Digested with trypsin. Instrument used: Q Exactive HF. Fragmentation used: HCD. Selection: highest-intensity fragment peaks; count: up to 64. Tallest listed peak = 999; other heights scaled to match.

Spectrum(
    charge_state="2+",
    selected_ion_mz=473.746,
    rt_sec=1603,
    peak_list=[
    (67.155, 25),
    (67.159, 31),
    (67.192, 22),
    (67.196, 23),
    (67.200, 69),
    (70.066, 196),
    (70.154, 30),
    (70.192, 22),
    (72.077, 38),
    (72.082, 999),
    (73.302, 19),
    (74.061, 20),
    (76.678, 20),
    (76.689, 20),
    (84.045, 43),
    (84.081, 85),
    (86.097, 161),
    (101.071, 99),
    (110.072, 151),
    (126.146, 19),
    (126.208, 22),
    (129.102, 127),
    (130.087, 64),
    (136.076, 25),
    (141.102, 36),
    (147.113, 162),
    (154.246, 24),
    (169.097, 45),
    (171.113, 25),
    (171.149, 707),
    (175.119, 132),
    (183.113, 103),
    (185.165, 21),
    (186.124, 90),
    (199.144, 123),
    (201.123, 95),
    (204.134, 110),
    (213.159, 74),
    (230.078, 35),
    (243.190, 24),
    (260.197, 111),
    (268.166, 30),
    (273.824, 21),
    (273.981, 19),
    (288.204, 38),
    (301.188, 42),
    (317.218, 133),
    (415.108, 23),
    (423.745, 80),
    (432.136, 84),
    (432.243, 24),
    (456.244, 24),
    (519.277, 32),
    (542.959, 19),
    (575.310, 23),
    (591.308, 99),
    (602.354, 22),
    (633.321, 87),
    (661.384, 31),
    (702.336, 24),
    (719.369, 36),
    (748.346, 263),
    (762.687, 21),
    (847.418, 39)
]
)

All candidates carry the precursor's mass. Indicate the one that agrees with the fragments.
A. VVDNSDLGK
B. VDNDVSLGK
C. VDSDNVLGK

Selected: A, VVDNSDLGK.

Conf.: 0.99
Ions assigned:
immonium V 72.082
immonium K-NH3 84.081
immonium L/I 86.097
y1-H2O 129.102
y1-NH3 130.087
y1 147.113
LG internal 171.113
a2 171.149
y2-H2O 186.124
b2 199.144
y2 204.134
DN internal 230.078
y3 317.218
DNSD internal 432.136
y4 432.243
y5 519.277
y6 633.321
y7 748.346
y8 847.418